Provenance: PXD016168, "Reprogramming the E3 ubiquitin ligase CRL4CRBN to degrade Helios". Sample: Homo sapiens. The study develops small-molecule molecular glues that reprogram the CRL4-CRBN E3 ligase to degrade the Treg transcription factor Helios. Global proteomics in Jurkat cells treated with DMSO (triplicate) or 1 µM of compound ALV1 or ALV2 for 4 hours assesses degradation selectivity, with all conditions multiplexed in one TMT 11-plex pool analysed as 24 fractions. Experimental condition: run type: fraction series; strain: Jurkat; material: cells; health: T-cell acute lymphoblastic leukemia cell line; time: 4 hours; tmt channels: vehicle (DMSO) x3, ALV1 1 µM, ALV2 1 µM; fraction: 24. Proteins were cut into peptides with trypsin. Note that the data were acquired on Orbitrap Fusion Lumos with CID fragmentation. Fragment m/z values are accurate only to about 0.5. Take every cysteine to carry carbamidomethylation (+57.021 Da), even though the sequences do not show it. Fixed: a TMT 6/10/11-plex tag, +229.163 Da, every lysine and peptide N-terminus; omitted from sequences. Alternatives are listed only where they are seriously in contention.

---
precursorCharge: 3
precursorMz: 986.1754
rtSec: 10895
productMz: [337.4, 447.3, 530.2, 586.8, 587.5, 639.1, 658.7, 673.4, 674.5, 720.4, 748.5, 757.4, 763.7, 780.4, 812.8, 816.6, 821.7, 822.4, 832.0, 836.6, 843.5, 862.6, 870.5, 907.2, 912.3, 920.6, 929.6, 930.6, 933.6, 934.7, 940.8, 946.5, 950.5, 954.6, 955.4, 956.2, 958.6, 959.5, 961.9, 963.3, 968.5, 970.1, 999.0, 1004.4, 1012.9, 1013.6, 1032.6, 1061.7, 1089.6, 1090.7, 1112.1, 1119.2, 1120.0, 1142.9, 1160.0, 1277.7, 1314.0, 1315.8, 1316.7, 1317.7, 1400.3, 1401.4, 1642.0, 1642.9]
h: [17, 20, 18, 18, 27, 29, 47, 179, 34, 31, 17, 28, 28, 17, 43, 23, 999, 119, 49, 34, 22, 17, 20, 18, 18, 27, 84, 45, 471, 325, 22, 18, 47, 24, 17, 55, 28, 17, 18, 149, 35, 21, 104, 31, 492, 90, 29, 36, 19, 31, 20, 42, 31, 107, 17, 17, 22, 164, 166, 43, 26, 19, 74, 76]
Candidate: RGPFELEAFYSDPQ(deam)GVPYPEAK, probability 90%
Chemical formula: C132[13C]8H204N28[15N]2O40 | Calculated mass: 2955.5060 Da | Matched intensity: 66% | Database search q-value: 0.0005 | From protein: Heat shock protein 105 kDa (HSPH1, Q92598) | Location: 437-458
What each peak is: 447.3 [y2+] | 673.4 [y4+] | 836.6 [y5+] | 933.6 [y6+] | 1032.6 [y7+] | 1089.6 [y8+] | 1315.8 [y10+] | 816.6 [b5+] | 929.6 [b6+] | 639.1 [b9++] | 720.4 [b10++] | 1642.0 [b12+] | 821.7 [b12++] | 963.3 [b15++] | 1012.9 [b16++] | 1142.9 [b18++] | 832.0 [y13-H2O++] | 674.5 [y4+ 13C] | 930.6 [b6+ 13C] | 1316.7 [y10+ 13C] | 1642.9 [b12+ 13C]